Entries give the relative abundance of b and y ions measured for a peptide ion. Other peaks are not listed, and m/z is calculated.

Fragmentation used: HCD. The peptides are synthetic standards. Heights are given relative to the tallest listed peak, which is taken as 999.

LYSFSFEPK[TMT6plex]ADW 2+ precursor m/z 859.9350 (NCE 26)
205.097 40 y1
277.155 180 b2
320.124 20 y2
364.187 140 b3
487.761 30 y6^2+
561.295 30 y7^2+
598.287 50 b5
678.345 30 y9^2+
721.861 30 y10^2+
745.356 30 b6
748.419 30 y4
845.472 999 y5
874.398 30 b7
974.514 280 y6
1121.583 220 y7
1208.615 210 y8
1355.683 20 y9
1442.715 50 y10

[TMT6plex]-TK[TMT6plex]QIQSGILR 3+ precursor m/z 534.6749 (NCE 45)
175.119 999 y1
288.203 100 y2
331.218 130 b1
344.742 180 b2^2+
401.287 30 y3
408.771 470 b3^2+
458.309 100 y4
465.313 250 b4^2+
529.342 340 b5^2+
545.341 150 y5
572.858 250 b6^2+
601.369 400 b7^2+
636.404 60 y9^2+
657.911 20 b8^2+
673.399 160 y6
688.476 20 b2
714.453 40 b9^2+
786.483 120 y7
816.534 60 b3
914.542 110 y8
929.618 20 b4
1057.677 10 b5
1144.709 20 b6
1201.730 20 b7

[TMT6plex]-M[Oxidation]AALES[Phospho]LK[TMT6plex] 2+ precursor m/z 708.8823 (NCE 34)
376.276 999 y1
377.206 410 b1
448.243 230 b2
489.360 859 y2
519.280 360 b3
632.364 240 b4
656.358 80 y3
761.406 140 b5
969.522 60 y6
1040.559 60 y7

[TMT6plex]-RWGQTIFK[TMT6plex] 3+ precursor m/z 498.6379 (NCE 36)
193.639 34 b1^2+
262.176 23 y2^2+
286.679 23 b2^2+
315.190 80 b3^2+
369.242 57 y4^2+
376.276 632 y1
379.219 115 b4^2+
386.271 80 b1
429.743 207 b5^2+
486.285 126 b6^2+
523.344 999 y2
559.819 80 b7^2+
629.372 103 b3
636.428 253 y3
737.476 138 y4
757.431 34 b4
858.478 57 b5
865.534 23 y5
922.556 34 y6
971.562 57 b6
1108.635 23 y7
1118.631 34 b7

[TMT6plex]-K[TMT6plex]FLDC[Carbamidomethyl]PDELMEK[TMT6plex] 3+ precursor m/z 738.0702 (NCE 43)
294.218 260 b1^2+
367.752 270 b2^2+
376.276 509 y1
424.294 150 b3^2+
481.807 999 b4^2+
505.318 310 y2
561.823 120 b5^2+
587.428 150 b1
610.349 10 b6^2+
636.359 260 y3
667.863 310 b7^2+
732.384 80 b8^2+
734.497 60 b2
749.443 90 y4
847.581 30 b3
878.485 60 y5
962.608 130 b4
993.512 30 y6
1090.565 40 y7
1122.638 20 b5
1250.596 20 y8
1334.718 20 b7

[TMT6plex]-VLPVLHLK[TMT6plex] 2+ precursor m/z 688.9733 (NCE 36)
329.239 999 b1
376.276 490 y1
442.323 769 b2
444.797 20 b6^2+
468.316 100 y6^2+
489.360 350 y2
524.858 90 y7^2+
539.375 20 b3
626.419 430 y3
638.444 190 b4
739.503 220 y4
751.528 250 b5
838.571 70 y5
888.587 170 b6
935.624 769 y6
1001.671 80 b7
1048.708 310 y7

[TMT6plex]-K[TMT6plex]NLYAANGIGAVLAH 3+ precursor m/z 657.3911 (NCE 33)
156.077 999 y1
227.114 330 y2
340.198 110 y3
351.239 40 b2^2+
407.781 80 b3^2+
439.266 20 y4
489.313 120 b4^2+
524.831 140 b5^2+
560.350 120 b6^2+
567.325 30 y6
587.428 30 b1
617.371 130 b7^2+
645.882 500 b8^2+
680.409 30 y7
701.471 10 b2
702.424 210 b9^2+
730.935 509 b10^2+
766.453 529 b11^2+
815.988 200 b12^2+
851.473 10 y9
872.530 40 b13^2+
908.048 40 b14^2+
977.618 10 b4
1048.656 20 b5
1119.693 20 b6
1290.757 10 b8

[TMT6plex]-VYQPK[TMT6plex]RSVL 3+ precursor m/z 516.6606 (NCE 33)
132.102 149 y1
231.170 128 y2
237.655 159 y4^2+
329.239 478 b1
464.811 255 y6^2+
474.303 53 y4
492.302 744 b2
528.840 191 y7^2+
537.839 680 b5^2+
610.372 999 y8^2+
615.890 53 b6^2+
620.361 446 b3
659.406 64 b7^2+
928.614 96 y6

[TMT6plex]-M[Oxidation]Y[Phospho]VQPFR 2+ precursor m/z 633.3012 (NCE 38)
175.119 999 y1
322.187 60 y2
377.206 80 b1
419.240 579 y3
547.299 90 y4
620.235 80 b2
646.367 100 y5
719.304 110 b3
847.362 160 b4
889.397 150 y6
944.415 10 b5
1091.483 30 b6

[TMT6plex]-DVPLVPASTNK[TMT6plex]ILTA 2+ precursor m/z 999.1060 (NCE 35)
345.197 979 b1
417.271 50 y4
444.266 999 b2
541.318 170 b3
654.402 689 b4
753.471 639 b5
774.529 70 y5
777.477 50 y13^2+
790.974 240 b11^2+
847.516 240 b12^2+
888.572 50 y6
904.058 140 b13^2+
921.561 30 b7
954.582 80 b14^2+
989.619 60 y7
1076.651 70 y8
1244.741 649 y10
1343.810 60 y11
1553.946 190 y13

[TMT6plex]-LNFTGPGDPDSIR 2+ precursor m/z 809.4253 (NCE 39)
175.119 210 y1
288.203 30 y2
343.254 160 b1
375.235 480 y3
457.297 180 b2
490.262 10 y4
587.315 999 y5
604.366 100 b3
705.413 90 b4
762.435 70 b5
856.416 20 y8
913.437 30 y9
916.509 20 b7
1014.485 30 y10
1031.536 190 b8
1243.616 20 b10
1275.596 20 y12

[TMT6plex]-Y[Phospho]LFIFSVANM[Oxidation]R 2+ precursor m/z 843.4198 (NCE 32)
175.119 589 y1
322.154 90 y2
436.197 90 y3
473.200 809 b1
507.234 180 y4
586.284 529 b2
606.303 80 y5
693.335 190 y6
733.352 809 b3
840.403 310 y7
846.436 999 b4
953.487 110 y8
993.505 390 b5
1080.537 100 b6
1100.556 80 y9
1179.605 70 b7
1213.640 80 y10
1250.642 190 b8
1364.685 120 b9
1511.721 50 b10

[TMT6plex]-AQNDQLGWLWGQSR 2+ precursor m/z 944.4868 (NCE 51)
175.119 470 y1
262.151 120 y2
301.207 849 b1
390.210 40 y3
429.266 400 b2
447.231 110 y4
543.309 230 b3
633.310 70 y5
658.336 999 b4
746.394 20 y6
786.394 360 b5
899.478 90 b6
956.500 100 b7
989.495 20 y8